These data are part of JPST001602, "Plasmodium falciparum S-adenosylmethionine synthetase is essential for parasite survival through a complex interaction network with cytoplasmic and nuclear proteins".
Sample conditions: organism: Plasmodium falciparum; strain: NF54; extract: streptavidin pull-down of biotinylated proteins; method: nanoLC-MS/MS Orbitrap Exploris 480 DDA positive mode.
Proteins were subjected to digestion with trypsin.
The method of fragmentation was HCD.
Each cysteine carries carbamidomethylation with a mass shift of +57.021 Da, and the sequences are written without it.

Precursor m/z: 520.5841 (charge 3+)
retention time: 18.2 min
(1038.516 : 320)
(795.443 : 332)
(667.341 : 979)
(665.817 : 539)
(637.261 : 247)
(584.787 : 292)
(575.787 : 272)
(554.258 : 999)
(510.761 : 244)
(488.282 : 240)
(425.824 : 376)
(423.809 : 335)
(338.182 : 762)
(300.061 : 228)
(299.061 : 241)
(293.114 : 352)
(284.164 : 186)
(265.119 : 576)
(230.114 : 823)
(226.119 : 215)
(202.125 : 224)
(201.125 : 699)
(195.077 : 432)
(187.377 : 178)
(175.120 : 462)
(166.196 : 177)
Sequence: TQYEENKLSEYR (0.99)
Monoisotopic mass: 1558.7264 Da | Intensity explained: 66% | Backbone bonds with an ion: 7 of 11 | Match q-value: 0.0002 | Residues whose order the peaks leave open: T1-Q2, Y3-E4, E5-N6, S9-E10
Labelled peaks:
y1	175.120
int LS	201.125
b2	230.114
int YE-CO	265.119
int YE	293.114
y2	338.182
y8-H2O++	510.761
y4	554.258
y10++	665.817
y5	667.341
y6	795.443
y8	1038.516